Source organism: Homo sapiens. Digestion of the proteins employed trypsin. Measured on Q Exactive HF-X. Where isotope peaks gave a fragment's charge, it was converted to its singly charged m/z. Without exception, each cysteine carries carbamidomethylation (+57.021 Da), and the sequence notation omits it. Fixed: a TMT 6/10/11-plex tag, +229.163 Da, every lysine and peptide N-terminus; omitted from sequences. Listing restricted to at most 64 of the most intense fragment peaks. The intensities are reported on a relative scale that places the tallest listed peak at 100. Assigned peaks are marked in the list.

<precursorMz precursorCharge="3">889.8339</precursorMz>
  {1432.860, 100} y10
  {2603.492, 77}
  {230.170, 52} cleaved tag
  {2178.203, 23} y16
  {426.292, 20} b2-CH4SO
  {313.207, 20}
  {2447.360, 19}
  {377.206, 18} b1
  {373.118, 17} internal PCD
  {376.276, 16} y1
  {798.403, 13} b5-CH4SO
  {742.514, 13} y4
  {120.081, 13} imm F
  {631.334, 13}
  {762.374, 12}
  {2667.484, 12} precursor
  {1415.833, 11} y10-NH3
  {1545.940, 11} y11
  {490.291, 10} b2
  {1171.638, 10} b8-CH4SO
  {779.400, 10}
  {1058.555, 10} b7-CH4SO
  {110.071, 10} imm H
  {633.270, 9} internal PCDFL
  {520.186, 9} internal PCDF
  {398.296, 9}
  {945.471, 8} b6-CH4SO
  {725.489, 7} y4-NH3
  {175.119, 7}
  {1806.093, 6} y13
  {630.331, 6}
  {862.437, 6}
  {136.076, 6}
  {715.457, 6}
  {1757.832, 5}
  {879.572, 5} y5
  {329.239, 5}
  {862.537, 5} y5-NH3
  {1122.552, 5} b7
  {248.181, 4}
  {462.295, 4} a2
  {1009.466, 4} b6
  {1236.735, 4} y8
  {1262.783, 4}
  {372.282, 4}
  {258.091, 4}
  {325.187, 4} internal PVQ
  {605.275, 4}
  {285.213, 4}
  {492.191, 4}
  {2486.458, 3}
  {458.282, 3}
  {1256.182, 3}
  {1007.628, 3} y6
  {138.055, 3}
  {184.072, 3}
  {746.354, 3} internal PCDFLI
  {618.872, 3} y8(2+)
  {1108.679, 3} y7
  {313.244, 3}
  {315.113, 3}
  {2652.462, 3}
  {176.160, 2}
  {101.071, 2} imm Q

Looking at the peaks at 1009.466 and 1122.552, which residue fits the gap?
Between the peaks lies a gap of 113.086, matching leucine or isoleucine (L/I), for which the residue mass is 113.084.

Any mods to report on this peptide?
Modified: yes (oxidation on M1).

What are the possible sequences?
M[+15.9949]IPCDFLIPVQTQHPIRK (prob. 99%)

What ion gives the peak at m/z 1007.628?
At m/z 1007.628: y6, corresponding to the last 6 residues (QHPIRK), charge 1+.